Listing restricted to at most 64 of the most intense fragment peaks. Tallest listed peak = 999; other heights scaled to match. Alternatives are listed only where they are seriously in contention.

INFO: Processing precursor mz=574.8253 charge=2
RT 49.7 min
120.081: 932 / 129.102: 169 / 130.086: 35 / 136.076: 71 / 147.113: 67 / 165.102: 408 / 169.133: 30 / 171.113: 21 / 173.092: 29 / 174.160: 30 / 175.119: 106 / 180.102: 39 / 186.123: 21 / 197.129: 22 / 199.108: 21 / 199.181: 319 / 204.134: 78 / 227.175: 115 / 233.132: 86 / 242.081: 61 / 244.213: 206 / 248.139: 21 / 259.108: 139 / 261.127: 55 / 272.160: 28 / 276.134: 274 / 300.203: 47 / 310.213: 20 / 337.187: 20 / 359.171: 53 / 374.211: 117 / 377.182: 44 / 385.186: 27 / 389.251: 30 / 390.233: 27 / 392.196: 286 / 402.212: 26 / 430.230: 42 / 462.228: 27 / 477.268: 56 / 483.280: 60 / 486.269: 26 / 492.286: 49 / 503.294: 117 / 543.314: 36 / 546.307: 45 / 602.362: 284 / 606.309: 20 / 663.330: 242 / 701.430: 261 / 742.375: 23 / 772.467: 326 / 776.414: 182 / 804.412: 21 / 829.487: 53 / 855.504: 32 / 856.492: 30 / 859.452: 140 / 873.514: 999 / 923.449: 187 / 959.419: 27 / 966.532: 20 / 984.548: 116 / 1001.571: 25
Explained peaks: 175.119 is y1, 389.251 is y3, 503.294 is y4, 602.362 is y5, 701.430 is y6, 772.467 is y7, 873.514 is y8, 1001.571 is y9, 276.134 is b2, 377.182 is b3, 486.269 is y4-NH3, 855.504 is y8-H2O, 856.492 is y8-NH3, 984.548 is y9-NH3, 492.286 is y9-H2O 2+, 259.108 is b2-NH3, 359.171 is b3-H2O, 248.139 is a2, 171.113 is int. AV, 173.092 is int. TA, 272.160 is int. TAV, 120.081 is imm F
What it could be:
1. FQTAVVNTIR	0.99
Formula: C51H85N15O15 | Intensity explained: 52% | Bond coverage: 8 of 9 | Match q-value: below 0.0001 | Protein match: Coatomer subunit gamma (EHI_040700, A0A8U0WPW7) | Protein's organism: Entamoeba histolytica | Order not shown by the fragments: T8-I9
Further peaks fit a co-eluting peptide: LIM[Oxidation]IGESSVGK, 2+, precursor 575.31. Ions: 147.113 is y1, 204.134 is y2, 227.175 is b2, 374.211 is b3, 390.233 is y4, 477.268 is y5, 606.309 is y6, 663.330 is y7, 776.414 is y8, 923.449 is y9

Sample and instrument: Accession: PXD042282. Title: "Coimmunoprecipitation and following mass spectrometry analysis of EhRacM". Sample species: Entamoeba histolytica HM-1:IMSS. Sample details: strain: HM-1:IMSS; material: trophozoites; genotype: HA-EhRacM overexpression; treatment: DSP crosslinking; medium: BIS medium; extract: anti-HA co-immunoprecipitation eluate. The protease used was trypsin. Analysis was carried out on Orbitrap Fusion Lumos.